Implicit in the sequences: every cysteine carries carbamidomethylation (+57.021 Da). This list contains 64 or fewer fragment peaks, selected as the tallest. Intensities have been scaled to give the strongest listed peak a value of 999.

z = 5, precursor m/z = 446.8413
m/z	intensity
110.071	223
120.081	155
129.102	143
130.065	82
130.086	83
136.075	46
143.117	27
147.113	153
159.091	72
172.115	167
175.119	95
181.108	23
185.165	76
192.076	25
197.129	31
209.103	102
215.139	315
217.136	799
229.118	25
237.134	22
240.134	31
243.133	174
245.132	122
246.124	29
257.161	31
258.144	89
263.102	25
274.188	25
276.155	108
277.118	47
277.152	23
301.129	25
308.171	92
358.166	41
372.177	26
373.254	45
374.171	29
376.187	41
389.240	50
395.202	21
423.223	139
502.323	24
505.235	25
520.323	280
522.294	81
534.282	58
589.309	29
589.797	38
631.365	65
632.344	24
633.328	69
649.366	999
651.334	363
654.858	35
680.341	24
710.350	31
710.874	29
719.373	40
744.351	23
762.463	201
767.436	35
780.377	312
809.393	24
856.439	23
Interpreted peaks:
  147.113 y1
  276.155 y2
  389.240 y3
  502.323 y4
  767.436 y6
  534.282 y8++
  654.858 y10++
  719.373 y11++
  520.323 b5
  129.102 y1-H2O
  130.086 y1-NH3
  258.144 y2-H2O
  589.309 y9-H2O++
  589.797 y9-NH3++
  710.874 y11-NH3++
  185.165 a2
  308.171 VAH internal
  395.202 AHVS internal
  110.071 imm. H
  136.075 imm. Y
  159.091 imm. W
Interpretation: LVAHVSWELQHYHQLLEK
Assignment confidence: 0.99
Mods: none | Precursor mass error: +0.3 ppm | Matched intensity: 26% | Backbone bonds with an ion: 9 of 17

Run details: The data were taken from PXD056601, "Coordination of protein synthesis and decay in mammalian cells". The sample analysed here came from Mus musculus. Enzyme: trypsin. For these measurements the instrument was Orbitrap Exploris 480 and fragmentation was done by HCD.